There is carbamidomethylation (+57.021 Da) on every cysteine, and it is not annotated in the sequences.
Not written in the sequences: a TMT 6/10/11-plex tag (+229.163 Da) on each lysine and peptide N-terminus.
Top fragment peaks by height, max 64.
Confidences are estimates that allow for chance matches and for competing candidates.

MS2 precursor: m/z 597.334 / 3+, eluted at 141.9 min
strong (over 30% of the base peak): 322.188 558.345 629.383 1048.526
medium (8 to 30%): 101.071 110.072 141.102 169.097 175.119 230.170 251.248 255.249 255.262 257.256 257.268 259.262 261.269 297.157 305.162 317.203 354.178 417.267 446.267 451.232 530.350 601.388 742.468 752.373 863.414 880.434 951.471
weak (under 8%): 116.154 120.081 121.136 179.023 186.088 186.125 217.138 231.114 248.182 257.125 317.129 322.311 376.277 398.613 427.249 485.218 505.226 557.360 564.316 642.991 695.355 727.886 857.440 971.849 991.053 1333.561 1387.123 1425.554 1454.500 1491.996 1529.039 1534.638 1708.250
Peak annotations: 175.119 = y1 +R, 322.188 = y2 +F, 451.232 = y3 +E, 564.316 = y4 +I, 695.355 = y5 +M, 752.373 = y6 +G, 880.434 = y7 +Q, 951.471 = y8 +A, 1048.526 = y9 +P, 317.203 = b1 +S, 558.345 = b3 +QI, 629.383 = b4 +A, 742.468 = b5 +I, 305.162 = y2-17, 863.414 = y7-17, 427.249 = b2-18, 417.267 = a2, 530.350 = a3, 601.388 = a4, 141.102 = PA-28 internal, 169.097 = PA internal, 186.088 = QG internal, 257.125 = AQG internal, 297.157 = PAQ internal, 317.129 = QGM internal, 354.178 = PAQG internal, 485.218 = PAQGM internal, 101.071 = imm. Q, 120.081 = imm. F, 230.170 = cleaved tag
Proposed sequence: SQIAIPAQGMIEFR, 0.99
Calculated mass: 1788.9759 Da
Share of listed intensity explained: 71%
Bonds covered: 12 of 13
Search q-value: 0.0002
Source protein: Uncharacterized protein (MGAL_10B058180, A0A8B6GBU1)
Organism: Mytilus galloprovincialis
Observed mass: 1788.980 Da
Stretches of unproven order: Q2-I3

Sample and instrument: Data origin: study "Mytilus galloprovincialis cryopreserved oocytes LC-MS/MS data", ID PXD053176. The sample was prepared from Mytilus galloprovincialis. Conditions of this sample: material: oocytes; multiplexed conditions: seawater control, DMSO 1.5 M, ethylene glycol 1.5 M, each cryoprotectant with flash freezing or monitored slow freezing; fraction: 6. Proteolysis: trypsin. Instrument: LTQ Orbitrap Elite.